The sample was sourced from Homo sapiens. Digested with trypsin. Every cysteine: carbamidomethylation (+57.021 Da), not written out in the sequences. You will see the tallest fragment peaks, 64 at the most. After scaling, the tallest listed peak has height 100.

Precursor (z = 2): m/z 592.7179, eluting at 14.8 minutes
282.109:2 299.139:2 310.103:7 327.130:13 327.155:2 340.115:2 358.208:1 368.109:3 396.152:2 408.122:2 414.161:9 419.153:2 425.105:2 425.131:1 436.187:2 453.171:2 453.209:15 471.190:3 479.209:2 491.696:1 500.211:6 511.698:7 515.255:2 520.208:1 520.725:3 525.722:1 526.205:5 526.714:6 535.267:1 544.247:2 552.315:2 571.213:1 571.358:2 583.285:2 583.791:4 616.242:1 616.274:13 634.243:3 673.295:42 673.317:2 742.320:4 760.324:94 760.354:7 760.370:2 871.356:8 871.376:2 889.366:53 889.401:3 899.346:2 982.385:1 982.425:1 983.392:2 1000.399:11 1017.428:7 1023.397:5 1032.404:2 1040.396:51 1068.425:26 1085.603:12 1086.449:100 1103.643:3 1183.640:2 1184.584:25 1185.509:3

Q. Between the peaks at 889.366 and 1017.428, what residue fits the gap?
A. The gap equals 128.062 and corresponds to glutamine (Q), which has a residue mass of 128.059.

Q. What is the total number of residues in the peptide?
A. 9 amino acid residues.

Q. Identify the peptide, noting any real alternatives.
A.
#1 S[+79.9663]QESGYYDR (99%)

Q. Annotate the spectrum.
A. 760.324 y6; 889.366 y7; 673.295 y5; 453.209 y3; 327.130 b3-H3PO4; 616.274 y4; 1000.399 y8-NH3; 414.161 b4-H3PO4; 871.356 y7-H2O; 1017.428 y8; 500.211 y8-H2O++; 742.320 y6-H2O; 471.190 b5-H3PO4; 634.243 b6-H3PO4; 436.187 y3-NH3; 425.105 b3

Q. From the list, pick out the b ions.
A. b3.

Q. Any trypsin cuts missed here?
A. There are none.

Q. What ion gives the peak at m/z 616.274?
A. Identity of m/z 616.274: y4 - the last 4 residues (YYDR), charge 1+.